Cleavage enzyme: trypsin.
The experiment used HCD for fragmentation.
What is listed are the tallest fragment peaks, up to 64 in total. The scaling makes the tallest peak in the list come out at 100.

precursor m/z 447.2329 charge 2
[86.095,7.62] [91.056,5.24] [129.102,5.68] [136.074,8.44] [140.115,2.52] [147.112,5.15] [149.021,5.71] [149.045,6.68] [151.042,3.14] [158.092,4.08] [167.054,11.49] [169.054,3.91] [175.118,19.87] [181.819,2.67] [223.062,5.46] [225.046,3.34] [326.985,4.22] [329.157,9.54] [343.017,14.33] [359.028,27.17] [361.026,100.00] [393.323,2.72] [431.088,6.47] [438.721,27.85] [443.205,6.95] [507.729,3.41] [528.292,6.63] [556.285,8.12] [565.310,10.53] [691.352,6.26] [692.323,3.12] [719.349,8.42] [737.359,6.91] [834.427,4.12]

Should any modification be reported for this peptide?
None.

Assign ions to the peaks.
175.118 -> y1 +R, 565.310 -> y4 +NLY, 737.359 -> y6 +GD, 329.157 -> b3 +RGD, 443.205 -> b4 +N, 556.285 -> b5 +L, 719.349 -> b6 +Y, 158.092 -> y1-NH3, 528.292 -> a5, 691.352 -> a6, 438.721 -> prec-NH3^2, 86.095 -> imm(L/I), 136.074 -> imm(Y)

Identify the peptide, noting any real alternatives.
RGDNLYR, probability 98%

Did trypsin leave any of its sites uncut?
Yes: after R1 (1 in all).

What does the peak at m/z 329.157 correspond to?
For m/z 329.157, the assignment is b3: the first 3 residues (RGD), charge 1+.

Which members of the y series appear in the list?
y1, y4 and y6.

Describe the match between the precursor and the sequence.
The calculated m/z comes out at 447.2330, for an error of -0.3 ppm.